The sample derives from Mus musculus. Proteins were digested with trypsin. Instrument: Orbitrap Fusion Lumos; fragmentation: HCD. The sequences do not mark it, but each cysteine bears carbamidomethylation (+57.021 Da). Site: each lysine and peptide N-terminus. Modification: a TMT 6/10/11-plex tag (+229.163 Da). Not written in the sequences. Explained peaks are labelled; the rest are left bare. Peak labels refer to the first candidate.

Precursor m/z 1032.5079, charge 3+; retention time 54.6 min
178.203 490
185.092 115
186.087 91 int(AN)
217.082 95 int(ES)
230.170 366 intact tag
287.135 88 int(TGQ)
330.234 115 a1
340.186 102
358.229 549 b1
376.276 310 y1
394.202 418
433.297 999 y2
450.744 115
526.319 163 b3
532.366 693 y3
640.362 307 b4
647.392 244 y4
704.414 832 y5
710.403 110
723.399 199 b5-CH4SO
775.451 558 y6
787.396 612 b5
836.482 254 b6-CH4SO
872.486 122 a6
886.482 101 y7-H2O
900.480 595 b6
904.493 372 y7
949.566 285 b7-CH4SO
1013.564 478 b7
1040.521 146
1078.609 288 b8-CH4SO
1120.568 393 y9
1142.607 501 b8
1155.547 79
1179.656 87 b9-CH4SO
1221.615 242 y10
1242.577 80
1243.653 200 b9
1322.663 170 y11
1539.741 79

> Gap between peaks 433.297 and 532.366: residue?
Spacing 99.069 -> valine (V), residue mass 99.068.

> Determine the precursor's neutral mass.
3094.502 Da, obtained as 3 × (m/z − 1.00728).

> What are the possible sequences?
QPANM(+15.99)ILETGQESETTSEEAGDVGK, probability 99%